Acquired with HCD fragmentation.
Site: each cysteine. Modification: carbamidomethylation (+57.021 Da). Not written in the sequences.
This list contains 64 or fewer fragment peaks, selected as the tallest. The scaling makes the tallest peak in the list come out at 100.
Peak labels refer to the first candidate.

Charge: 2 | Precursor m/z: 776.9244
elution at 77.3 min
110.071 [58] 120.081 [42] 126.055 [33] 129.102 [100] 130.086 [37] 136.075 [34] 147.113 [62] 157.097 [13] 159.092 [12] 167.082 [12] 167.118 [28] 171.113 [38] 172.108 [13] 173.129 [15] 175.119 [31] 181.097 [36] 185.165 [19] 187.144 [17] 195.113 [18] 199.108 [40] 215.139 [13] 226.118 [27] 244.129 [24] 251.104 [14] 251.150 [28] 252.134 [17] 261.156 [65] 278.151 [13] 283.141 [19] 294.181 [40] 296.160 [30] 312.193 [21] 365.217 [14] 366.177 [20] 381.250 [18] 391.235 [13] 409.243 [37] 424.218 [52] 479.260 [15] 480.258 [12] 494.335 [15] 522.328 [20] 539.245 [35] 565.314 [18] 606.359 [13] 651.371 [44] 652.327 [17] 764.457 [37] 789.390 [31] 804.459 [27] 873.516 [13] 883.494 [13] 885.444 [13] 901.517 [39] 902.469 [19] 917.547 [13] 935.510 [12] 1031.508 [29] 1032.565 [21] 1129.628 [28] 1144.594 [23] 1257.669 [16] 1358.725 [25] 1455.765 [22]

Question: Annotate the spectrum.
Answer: {"110.071": "immonium H", "129.102": "y1-H2O", "130.086": "y1-NH3", "136.075": "immonium Y", "147.113": "y1", "167.118": "a2", "171.113": "int(PT-CO)", "181.097": "int(PT-H2O)", "187.144": "int(TL-CO)", "195.113": "b2", "199.108": "int(PT)", "215.139": "int(TL)", "244.129": "y2-NH3", "251.150": "int(LH)", "261.156": "y2", "278.151": "b3-H2O", "294.181": "int(PTL-H2O)", "296.160": "b3", "312.193": "int(PTL)", "366.177": "int(HLD)", "381.250": "a4", "391.235": "b4-H2O", "409.243": "b4", "424.218": "y3", "479.260": "int(LHLD)", "494.335": "a5", "522.328": "b5", "539.245": "y4", "565.314": "b10++", "651.371": "b6", "652.327": "y5", "764.457": "b7", "789.390": "y6", "873.516": "a8", "883.494": "b8-H2O", "885.444": "y7-NH3", "901.517": "b8", "902.469": "y7", "1031.508": "y8", "1129.628": "b10", "1144.594": "y9", "1257.669": "y10", "1358.725": "y11", "1455.765": "y12"}

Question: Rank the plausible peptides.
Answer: PPTLLELHLDYNK - 99%

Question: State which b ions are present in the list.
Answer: b2, b3, b4, b5, b6, b7, b8 and b10.

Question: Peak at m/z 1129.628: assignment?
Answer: What appears at m/z 1129.628 is b10, namely the first 10 residues (PPTLLELHLD), charge 1+.

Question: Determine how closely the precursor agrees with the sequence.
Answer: The computed m/z is 776.9221; the error is therefore +2.9 ppm.